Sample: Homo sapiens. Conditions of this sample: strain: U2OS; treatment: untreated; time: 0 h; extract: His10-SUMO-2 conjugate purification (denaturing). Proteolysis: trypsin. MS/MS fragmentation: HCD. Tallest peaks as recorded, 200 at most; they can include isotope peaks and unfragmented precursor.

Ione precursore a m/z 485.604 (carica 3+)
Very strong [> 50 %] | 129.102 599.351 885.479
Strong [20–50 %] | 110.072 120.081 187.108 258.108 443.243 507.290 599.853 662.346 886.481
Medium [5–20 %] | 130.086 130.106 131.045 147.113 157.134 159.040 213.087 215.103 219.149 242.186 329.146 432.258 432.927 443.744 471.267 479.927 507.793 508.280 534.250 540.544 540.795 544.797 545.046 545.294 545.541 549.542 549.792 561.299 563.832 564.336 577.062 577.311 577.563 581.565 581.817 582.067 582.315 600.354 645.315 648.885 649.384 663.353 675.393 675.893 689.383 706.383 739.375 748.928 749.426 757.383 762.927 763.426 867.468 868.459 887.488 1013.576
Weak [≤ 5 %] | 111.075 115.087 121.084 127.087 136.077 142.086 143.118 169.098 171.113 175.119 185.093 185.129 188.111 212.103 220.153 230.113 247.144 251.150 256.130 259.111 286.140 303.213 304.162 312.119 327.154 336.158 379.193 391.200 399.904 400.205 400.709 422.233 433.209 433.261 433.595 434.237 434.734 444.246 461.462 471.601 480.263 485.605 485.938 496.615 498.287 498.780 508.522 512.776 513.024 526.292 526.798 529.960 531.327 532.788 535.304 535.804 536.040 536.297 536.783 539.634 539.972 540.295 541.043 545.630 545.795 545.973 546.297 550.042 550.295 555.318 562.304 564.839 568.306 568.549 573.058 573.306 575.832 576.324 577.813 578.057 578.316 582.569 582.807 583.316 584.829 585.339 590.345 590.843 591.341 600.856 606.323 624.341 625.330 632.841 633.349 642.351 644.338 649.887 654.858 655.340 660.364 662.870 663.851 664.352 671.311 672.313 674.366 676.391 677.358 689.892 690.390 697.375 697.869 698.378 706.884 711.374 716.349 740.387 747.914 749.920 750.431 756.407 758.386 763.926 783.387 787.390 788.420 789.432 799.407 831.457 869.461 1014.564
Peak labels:
147.113 → y1 +K
531.327 → y4 +RVE
660.364 → y5 +E
788.420 → y6 +Q
885.479 → y7 +P
443.243 → y7^2+
1013.576 → y8 +K
507.290 → y8^2+
563.832 → y9^2+ +L
599.351 → y10^2+ +A
399.904 → y10^3+
648.885 → y11^2+ +V
432.927 → y11^3+
159.040 → b1 +[Carbamyl]-D
258.108 → b2 +V
329.146 → b3 +A
540.795 → b9^2+
129.102 → y1-H2O
130.086 → y1-NH3
642.351 → y5-H2O
867.468 → y7-H2O
868.459 → y7-NH3
434.237 → y7-H2O^2+
498.287 → y8-H2O^2+
498.780 → y8-NH3^2+
555.318 → y9-NH3^2+
590.345 → y10-H2O^2+
590.843 → y10-NH3^2+
581.817 → b10-NH3^2+
131.045 → a1
230.113 → a2
479.927 → precursor-NH3^3+
485.605 → precursor^3+
739.375 → internal PQERVE
130.106 → y1-H2O M+1
259.111 → b2 M+1
433.261 → y11^3+ M+1
433.595 → y11^3+ M+2
443.744 → y7^2+ M+1
444.246 → y7^2+ M+2
480.263 → precursor-NH3^3+ M+1
485.938 → precursor^3+ M+1
507.793 → y8^2+ M+1
564.336 → y9^2+ M+1
564.839 → y9^2+ M+2
582.315 → b10-NH3^2+ M+1
591.341 → y10-NH3^2+ M+1
599.853 → y10^2+ M+1
600.354 → y10^2+ M+2
600.856 → y10^2+ M+3
649.384 → y11^2+ M+1
649.887 → y11^2+ M+2
869.461 → y7-NH3 M+1
886.481 → y7 M+1
887.488 → y7 M+2
Peptide: [Carbamyl]-DVALKPQERVEK (0.99)
Modified residues: carbamylation on the N-terminus; Monoisotopic mass: 1453.7889 Da; Share of listed intensity explained: 52%; Protein's organism: Homo sapiens